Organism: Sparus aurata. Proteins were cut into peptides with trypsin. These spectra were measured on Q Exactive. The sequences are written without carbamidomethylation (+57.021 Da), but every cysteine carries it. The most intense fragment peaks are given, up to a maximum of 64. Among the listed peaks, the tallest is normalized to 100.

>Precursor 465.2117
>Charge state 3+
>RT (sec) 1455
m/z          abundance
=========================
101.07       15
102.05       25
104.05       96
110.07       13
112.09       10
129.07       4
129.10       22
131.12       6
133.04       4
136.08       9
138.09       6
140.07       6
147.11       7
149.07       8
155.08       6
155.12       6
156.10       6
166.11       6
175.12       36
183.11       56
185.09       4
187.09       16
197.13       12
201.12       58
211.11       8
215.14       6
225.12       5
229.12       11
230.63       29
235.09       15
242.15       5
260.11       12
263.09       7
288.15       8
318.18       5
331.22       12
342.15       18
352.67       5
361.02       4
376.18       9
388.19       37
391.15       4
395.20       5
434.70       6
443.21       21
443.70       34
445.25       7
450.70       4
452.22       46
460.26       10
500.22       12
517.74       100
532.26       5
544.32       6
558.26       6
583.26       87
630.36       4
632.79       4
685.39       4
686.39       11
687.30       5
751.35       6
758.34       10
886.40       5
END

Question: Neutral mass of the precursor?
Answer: The calculation (m/z − 1.00728) × 3 returns 1392.613 Da.

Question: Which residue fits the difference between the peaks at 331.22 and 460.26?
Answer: A difference of 129.04 is observed; it matches glutamate (E), residue mass 129.04.

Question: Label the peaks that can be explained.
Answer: Imm-Q (101.07), a1 (102.05), Imm-M (104.05), Imm-R-NH3 (112.09), y2²⁺ (166.11), y1 (175.12), a2 (201.12), b2-H2O (211.11), b2 (229.12), y3²⁺ (230.63), internal MM-CO (235.09), internal MQ (260.11), internal MM (263.09), y4²⁺ (288.15), y2 (331.22), b3-H2O (342.15), y5²⁺ (352.67), y6²⁺ (388.19), internal MMQ (391.15), y7-H2O²⁺ (443.21), y7-NH3²⁺ (443.70), y7²⁺ (452.22), y3 (460.26), y8²⁺ (517.74), y4-NH3 (558.26), y9²⁺ (583.26), y10²⁺ (632.79), y5-NH3 (687.30), y6-NH3 (758.34), y7-NH3 (886.40)

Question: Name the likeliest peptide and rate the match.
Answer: EVMMQAEDERR [near certain]